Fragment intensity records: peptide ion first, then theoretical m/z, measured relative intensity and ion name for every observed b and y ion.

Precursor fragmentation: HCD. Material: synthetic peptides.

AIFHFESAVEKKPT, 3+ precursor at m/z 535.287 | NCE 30
- 120.066 <65> y(1)
- 185.128 <39> b(2)
- 217.118 <100> y(2)
- 237.158 <5> y(4)++
- 301.679 <8> y(5)++
- 345.213 <29> y(3)
- 351.213 <31> y(6)++
- 386.732 <9> y(7)++
- 416.703 <7> b(7)++
- 430.248 <12> y(8)++
- 452.222 <7> b(8)++
- 469.256 <11> b(4)
- 473.308 <23> y(4)
- 494.769 <9> y(9)++
- 568.303 <40> y(10)++
- 602.351 <45> y(5)
- 616.324 <12> b(5)
- 636.833 <57> y(11)++
- 694.372 <14> b(12)++
- 701.419 <15> y(6)
- 710.367 <80> y(12)++
- 745.367 <29> b(6)
- 832.399 <16> b(7)
- 859.488 <10> y(8)
- 903.436 <26> b(8)
- 988.531 <6> y(9)
- 1002.504 <7> b(9)
- 1135.599 <8> y(10)

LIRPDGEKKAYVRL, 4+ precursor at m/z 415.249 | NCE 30
- 132.102 <28> y(1)
- 288.203 <3> y(2)
- 355.213 <6> y(9)+++
- 375.237 <10> y(6)++
- 387.271 <6> y(3)
- 439.285 <9> y(7)++
- 477.940 <42> y(12)+++
- 509.632 <7> b(13)+++
- 515.635 <100> y(13)+++
- 532.317 <7> y(9)++
- 550.335 <17> y(4)
- 621.372 <37> y(5)
- 638.356 <9> y(11)++
- 652.378 <3> b(6)
- 716.407 <5> y(12)++
- 749.467 <12> y(6)

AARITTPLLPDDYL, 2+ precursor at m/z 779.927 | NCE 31
- 295.165 <7> y(2)
- 299.183 <2> b(3)
- 356.211 <2> b(7)++
- 410.192 <2> y(3)
- 412.753 <3> b(8)++
- 469.295 <3> b(9)++
- 513.314 <3> b(5)
- 614.362 <12> b(6)
- 622.272 <54> y(5)
- 735.356 <7> y(6)
- 824.499 <21> b(8)
- 937.583 <100> b(9)
- 945.493 <4> y(8)
- 1149.663 <2> b(11)
- 1264.690 <13> b(12)

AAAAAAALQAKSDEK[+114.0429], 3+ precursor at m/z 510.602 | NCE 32
- 143.081 <100> b(2)
- 214.119 <92> b(3)
- 261.156 <28> y(1)
- 285.156 <48> b(4)
- 356.193 <29> b(5)
- 396.198 <3> y(6)++
- 427.230 <13> b(6)
- 460.228 <2> y(7)++
- 498.267 <7> b(7)
- 516.770 <9> y(8)++
- 552.288 <15> y(9)++
- 587.807 <9> y(10)++
- 623.325 <9> y(11)++
- 635.325 <10> b(14)++
- 658.844 <4> y(12)++
- 694.362 <3> y(13)++
- 720.352 <29> y(5)
- 791.389 <62> y(6)
- 919.448 <31> y(7)
- 1032.532 <28> y(8)
- 1103.569 <20> y(9)
- 1174.606 <7> y(10)